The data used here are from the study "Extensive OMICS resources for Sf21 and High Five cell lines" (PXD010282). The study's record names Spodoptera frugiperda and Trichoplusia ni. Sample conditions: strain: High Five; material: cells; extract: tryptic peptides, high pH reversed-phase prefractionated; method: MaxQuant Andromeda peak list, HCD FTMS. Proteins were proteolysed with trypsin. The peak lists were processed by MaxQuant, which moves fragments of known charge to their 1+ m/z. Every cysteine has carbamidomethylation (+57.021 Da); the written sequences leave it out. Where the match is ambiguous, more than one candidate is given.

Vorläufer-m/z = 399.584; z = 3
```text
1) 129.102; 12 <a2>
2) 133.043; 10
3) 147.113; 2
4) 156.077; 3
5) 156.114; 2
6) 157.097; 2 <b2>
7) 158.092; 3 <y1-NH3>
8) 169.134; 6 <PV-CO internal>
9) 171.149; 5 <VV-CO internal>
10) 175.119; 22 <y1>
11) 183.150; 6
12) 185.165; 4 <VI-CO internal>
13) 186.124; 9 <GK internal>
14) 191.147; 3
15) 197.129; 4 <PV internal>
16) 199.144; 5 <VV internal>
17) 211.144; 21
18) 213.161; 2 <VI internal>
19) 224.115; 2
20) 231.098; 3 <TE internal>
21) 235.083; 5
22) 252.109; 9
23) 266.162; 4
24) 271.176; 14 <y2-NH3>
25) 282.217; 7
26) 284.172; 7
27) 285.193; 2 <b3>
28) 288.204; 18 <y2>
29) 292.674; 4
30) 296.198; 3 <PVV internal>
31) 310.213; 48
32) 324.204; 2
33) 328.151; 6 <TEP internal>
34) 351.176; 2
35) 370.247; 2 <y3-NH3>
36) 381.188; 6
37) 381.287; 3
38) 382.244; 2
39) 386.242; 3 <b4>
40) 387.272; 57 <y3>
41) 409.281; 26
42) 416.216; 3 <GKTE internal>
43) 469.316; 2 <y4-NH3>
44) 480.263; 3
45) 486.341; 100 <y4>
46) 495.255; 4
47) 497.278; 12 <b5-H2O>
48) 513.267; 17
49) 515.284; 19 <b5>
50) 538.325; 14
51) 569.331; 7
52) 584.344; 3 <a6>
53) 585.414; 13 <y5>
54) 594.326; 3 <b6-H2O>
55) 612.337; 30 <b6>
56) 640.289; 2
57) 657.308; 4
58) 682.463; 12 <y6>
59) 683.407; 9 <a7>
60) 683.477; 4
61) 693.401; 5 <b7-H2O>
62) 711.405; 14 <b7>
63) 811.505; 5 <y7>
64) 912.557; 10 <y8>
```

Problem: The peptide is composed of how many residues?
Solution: 11 residues.

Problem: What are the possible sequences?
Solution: {"VGKTEPVVVIR": "99%"}

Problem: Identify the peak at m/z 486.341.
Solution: At m/z 486.341 the ion is y4, which denotes the last 4 residues (VVIR), charge 1+.

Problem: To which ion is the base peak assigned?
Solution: m/z 486.341, ion y4, the last 4 residues (VVIR), charge 1+.

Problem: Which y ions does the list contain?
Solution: y1, y2, y3, y4, y5, y6, y7 and y8.

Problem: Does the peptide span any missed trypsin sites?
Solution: n = 1; after K3.